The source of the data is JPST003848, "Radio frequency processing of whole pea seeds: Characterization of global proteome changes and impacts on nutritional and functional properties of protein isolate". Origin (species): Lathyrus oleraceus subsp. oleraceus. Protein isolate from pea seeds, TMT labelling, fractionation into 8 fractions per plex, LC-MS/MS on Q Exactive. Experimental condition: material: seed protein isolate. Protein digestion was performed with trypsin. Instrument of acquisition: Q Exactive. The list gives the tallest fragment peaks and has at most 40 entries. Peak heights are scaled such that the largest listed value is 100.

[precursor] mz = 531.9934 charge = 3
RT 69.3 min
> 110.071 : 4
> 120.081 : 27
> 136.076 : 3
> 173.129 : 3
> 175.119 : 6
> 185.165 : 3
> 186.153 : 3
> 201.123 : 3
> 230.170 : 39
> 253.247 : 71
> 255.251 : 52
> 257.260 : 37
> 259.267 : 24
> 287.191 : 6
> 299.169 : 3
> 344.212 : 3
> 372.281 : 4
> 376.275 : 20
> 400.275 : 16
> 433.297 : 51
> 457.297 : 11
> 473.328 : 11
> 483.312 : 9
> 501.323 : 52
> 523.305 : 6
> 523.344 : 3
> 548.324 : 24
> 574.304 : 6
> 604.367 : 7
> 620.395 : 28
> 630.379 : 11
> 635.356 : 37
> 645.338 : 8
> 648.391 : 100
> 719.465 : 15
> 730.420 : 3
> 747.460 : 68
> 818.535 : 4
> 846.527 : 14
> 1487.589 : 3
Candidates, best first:
1) [TMT6plex]-GLTFVVLSDGK[TMT6plex] 99%
PTMs: a TMT 6/10/11-plex tag on the N-terminus and a TMT 6/10/11-plex tag on K11; Bond coverage: 10 of 10; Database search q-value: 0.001; Protein's organism: Pisum sativum; Precursor neutral mass: 1592.958 Da; Residues the ladder does not order: none
Identified fragments:
> 110.071 : 4 (unassigned)
> 120.081 : 27 (F immonium)
> 136.076 : 3 (unassigned)
> 173.129 : 3 (internal-LS-CO)
> 175.119 : 6 (unassigned)
> 185.165 : 3 (unassigned)
> 186.153 : 3 (unassigned)
> 201.123 : 3 (internal-LS)
> 230.170 : 39 (cleaved tag)
> 253.247 : 71 (unassigned)
> 255.251 : 52 (unassigned)
> 257.260 : 37 (unassigned)
> 259.267 : 24 (unassigned)
> 287.191 : 6 (b1)
> 299.169 : 3 (unassigned)
> 344.212 : 3 (unassigned)
> 372.281 : 4 (a2)
> 376.275 : 20 (y1)
> 400.275 : 16 (b2)
> 433.297 : 51 (y2)
> 457.297 : 11 (unassigned)
> 473.328 : 11 (a3)
> 483.312 : 9 (b3-H2O)
> 501.323 : 52 (b3)
> 523.305 : 6 (unassigned)
> 523.344 : 3 (unassigned)
> 548.324 : 24 (y3)
> 574.304 : 6 (unassigned)
> 604.367 : 7 (unassigned)
> 620.395 : 28 (a4)
> 630.379 : 11 (b4-H2O)
> 635.356 : 37 (y4)
> 645.338 : 8 (unassigned)
> 648.391 : 100 (b4)
> 719.465 : 15 (a5)
> 730.420 : 3 (unassigned)
> 747.460 : 68 (b5)
> 818.535 : 4 (a6)
> 846.527 : 14 (b6)
> 1487.589 : 3 (unassigned)